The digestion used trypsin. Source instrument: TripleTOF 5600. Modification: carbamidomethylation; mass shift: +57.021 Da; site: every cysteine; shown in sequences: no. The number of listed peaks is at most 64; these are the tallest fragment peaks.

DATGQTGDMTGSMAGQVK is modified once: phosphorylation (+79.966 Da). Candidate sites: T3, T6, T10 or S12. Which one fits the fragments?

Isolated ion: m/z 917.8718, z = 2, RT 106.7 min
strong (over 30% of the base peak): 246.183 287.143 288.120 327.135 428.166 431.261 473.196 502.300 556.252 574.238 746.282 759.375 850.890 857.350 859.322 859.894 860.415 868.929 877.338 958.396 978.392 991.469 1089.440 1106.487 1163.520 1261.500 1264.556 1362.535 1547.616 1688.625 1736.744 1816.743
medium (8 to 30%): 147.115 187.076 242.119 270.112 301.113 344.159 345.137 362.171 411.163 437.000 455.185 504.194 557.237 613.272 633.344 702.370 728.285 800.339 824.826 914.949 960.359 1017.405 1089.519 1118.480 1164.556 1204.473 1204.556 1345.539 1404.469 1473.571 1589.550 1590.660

S12 carries the modification: DATGQTGDMTGS(ph)MAGQVK. S12 accounts for y7 at 800.339, y8 at 857.350 and b10 at 978.392, which T10 cannot do. ion(s): y8 at 857.350, y9 at 958.396 and y12 at 1261.500 | fits: S12 | does not fit: T6. The assignment to S12 agrees with y9 at 958.396, y12 at 1261.500 and y13 at 1362.535, while the assignment to T3 does not.

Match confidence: confident, 99%
Peak labels:
- 1362.535: y13
- 431.261: y4
- 759.375: y8-H3PO4
- 958.396: y9
- 1163.520: y12-H3PO4
- 1264.556: y13-H3PO4
- 1261.500: y12
- 502.300: y5
- 859.322: b9-H2O
- 860.415: y9-H3PO4
- 857.350: y8
- 1547.616: y15
- 473.196: b5
- 1089.440: y10
- 574.238: b6
- 991.469: y10-H3PO4
- 246.183: y2
- 288.120: b3
- 327.135: b4-H2O
- 1106.487: y11-H3PO4
- 978.392: b10
- 877.338: b9
- 746.282: b8
- 1688.625: b17
- 270.112: b3-H2O
- 1404.469: b14
- 345.137: b4
- 702.370: y7-H3PO4
- 800.339: y7
- 824.826: y16^2+
- 1345.539: y13-NH3
- 1473.571: y14-NH3
- 147.115: y1
- 455.185: b5-H2O
- 728.285: b8-H2O
- 1204.473: y11
- 633.344: y6
- 1589.550: b16
- 960.359: b10-H2O
- 1017.405: b11-H2O
- 1590.660: b17-H3PO4